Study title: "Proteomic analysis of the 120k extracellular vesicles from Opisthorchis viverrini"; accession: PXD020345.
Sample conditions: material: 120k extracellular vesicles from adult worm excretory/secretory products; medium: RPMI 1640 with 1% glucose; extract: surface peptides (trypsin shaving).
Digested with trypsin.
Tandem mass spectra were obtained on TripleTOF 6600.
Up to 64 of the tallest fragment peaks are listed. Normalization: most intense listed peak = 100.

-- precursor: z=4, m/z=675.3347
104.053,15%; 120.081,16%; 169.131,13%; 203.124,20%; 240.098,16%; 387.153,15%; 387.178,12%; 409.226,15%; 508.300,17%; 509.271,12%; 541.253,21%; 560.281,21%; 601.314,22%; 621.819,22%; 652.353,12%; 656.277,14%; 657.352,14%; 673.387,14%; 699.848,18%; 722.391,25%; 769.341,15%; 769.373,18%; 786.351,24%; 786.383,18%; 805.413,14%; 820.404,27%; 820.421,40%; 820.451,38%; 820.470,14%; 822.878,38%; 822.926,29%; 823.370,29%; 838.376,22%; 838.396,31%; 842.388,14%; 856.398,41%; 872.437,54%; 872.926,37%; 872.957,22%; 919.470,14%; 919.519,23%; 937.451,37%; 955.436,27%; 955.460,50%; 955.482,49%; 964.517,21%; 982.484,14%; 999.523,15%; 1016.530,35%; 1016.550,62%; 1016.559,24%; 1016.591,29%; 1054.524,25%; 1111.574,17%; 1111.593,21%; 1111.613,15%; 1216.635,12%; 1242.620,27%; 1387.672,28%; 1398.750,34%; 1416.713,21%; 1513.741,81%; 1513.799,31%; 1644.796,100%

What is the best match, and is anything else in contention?
IPGGSIEDSVVMDGVMFNKDVVHPR (0.98)

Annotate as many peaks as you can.
104.053 immonium M; 120.081 immonium F; 203.124 y(5)+++; 409.226 y(3); 508.300 y(4); 621.819 y(10)++; 722.391 y(6); 769.373 b(8); 838.396 b(9)-H2O; 856.398 b(9); 872.437 y(15)++; 937.451 b(10)-H2O; 955.482 b(10); 964.517 y(8); 1054.524 b(11); 1111.593 y(9); 1242.620 y(10); 1398.750 y(12); 1513.741 y(13); 1644.796 y(14)